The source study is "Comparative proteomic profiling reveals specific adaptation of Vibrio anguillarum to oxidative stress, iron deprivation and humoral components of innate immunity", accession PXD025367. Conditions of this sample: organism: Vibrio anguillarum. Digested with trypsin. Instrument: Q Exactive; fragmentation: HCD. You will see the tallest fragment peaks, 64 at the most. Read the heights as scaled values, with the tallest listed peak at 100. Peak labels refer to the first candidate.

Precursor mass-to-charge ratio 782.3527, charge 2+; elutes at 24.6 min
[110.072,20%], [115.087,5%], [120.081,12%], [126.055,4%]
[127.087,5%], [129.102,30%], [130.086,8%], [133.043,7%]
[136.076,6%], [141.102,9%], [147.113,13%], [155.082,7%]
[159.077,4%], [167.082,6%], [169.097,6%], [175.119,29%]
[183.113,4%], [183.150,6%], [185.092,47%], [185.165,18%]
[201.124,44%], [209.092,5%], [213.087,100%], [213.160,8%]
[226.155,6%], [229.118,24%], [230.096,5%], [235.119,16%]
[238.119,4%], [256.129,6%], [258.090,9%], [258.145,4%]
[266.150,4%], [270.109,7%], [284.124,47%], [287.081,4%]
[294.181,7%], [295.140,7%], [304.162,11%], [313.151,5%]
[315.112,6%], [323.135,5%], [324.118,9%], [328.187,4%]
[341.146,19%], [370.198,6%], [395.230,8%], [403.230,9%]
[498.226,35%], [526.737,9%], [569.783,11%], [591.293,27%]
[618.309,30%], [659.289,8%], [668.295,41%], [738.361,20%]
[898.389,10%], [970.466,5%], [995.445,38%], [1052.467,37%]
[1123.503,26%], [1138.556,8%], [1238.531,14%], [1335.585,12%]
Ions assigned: Imm-F (120.08), GP-CO internal (127.09), Imm-C(cam) (133.04), GP internal (155.08), y1+ (175.12), PD-CO internal (185.09), a2+ (201.12), PD internal (213.09), b2+ (229.12), PC[+57.0215]-CO internal (230.10), PC[+57.0215] internal (258.09), PDA internal (284.12), y2+ (304.16), GPC[+57.0215] internal (315.11), PDAG internal (341.15), y3+ (403.23), y8++ (498.23), y9++ (526.74), y5+ (591.29), y12-H2O++ (659.29), y12++ (668.30), y6+ (738.36), y7+ (898.39), y8+ (995.45), y9+ (1052.47), y10+ (1123.50), y11+ (1238.53), y12+ (1335.59)
Suggested sequence: VEPDAGPC[+57.0215]FGMVQ[+0.9840]R
Confidence: secure
PTMs: carbamidomethylation on C8 and deamidation on Q13; Error: +3.3 ppm; Precursor neutral mass: 1562.691 Da